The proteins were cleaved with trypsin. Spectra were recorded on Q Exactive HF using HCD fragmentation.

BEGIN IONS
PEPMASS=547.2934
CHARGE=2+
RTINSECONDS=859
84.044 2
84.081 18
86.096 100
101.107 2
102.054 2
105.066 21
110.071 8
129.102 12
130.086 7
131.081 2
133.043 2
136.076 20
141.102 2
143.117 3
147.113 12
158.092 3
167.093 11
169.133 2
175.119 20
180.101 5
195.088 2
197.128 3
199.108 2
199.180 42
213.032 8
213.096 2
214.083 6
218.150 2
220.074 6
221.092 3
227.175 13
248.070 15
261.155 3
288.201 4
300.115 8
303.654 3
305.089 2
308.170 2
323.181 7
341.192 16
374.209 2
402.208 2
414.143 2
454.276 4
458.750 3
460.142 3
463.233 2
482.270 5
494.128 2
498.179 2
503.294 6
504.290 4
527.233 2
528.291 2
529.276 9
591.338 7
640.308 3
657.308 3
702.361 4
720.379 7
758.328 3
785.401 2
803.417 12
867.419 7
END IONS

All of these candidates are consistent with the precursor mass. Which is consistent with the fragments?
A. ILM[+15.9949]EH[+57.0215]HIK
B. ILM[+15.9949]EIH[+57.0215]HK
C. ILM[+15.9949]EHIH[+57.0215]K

C, namely ILM[+15.9949]EHIH[+57.0215]K. A count of matched b and y ions gives 6 for A, 6 for B and 9 for C.

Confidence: probable, 90%
Fragment annotation: 86.096 [immonium L/I], 199.180 [a_2], 84.081 [immonium K-17], 341.192 [y_2], 227.175 [b_2], 803.417 [y_6-64], 129.102 [y_1-18], 147.113 [y_1], 110.071 [immonium H], 720.379 [y_5], 323.181 [y_2-18], 130.086 [y_1-17], 591.338 [y_4], 867.419 [y_6], 454.276 [y_3], 702.361 [y_5-18], 640.308 [b_5], 101.107 [immonium K], 374.209 [b_3], 414.143 [internal-M[+15.9949]EH], 102.054 [immonium E], 84.044 [immonium E-18], 308.170 [internal-IH[+57.0215]]